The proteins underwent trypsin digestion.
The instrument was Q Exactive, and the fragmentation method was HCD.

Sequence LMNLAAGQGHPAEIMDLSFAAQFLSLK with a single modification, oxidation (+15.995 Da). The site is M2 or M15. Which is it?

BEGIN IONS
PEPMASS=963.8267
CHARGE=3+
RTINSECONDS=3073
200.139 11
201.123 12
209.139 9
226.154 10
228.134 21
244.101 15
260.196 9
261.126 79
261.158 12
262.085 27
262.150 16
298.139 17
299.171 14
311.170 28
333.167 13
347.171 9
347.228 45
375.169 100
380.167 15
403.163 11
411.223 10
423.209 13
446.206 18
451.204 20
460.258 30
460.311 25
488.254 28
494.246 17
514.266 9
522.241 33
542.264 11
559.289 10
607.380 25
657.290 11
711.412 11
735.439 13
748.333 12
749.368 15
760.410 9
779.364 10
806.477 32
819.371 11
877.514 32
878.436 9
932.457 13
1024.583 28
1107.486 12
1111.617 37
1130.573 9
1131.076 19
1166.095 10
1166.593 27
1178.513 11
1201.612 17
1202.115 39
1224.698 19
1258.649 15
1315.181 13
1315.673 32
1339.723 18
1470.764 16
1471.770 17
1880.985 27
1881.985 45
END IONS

When tested against b2 at 261.126, b3 at 375.169 and y17 at 1880.985, the placement at M2 holds and the placement at M15 does not. LM[+15.9949]NLAAGQGHPAEIMDLSFAAQFLSLK, modified at M2.

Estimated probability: 0.99
Labelled peaks: int NL-CO = 200.139 | int LS = 201.123 | int NL = 228.134 | y2 = 260.196 | b2 = 261.126 | int FL = 261.158 | int M[+15.9949]N = 262.085 | int PAE = 298.139 | int NLA = 299.171 | b3-CH4SO = 311.170 | a3 = 347.171 | y3 = 347.228 | b3 = 375.169 | int GQGH = 380.167 | int PAEI = 411.223 | int M[+15.9949]NLA = 446.206 | a4 = 460.258 | y4 = 460.311 | b4 = 488.254 | b5-NH3 = 542.264 | b5 = 559.289 | y5 = 607.380 | int PAEIMD = 657.290 | y6 = 735.439 | y7 = 806.477 | y8 = 877.514 | y9 = 1024.583 | y10 = 1111.617 | y21++ = 1130.573 | y21++ isotope = 1131.076 | y22++ = 1166.095 | y23++ = 1201.612 | y23++ isotope = 1202.115 | y11 = 1224.698 | y25++ = 1315.181 | y25++ isotope = 1315.673 | y12 = 1339.723 | y13 = 1470.764 | y13 isotope = 1471.770 | y17 = 1880.985 | y17 isotope = 1881.985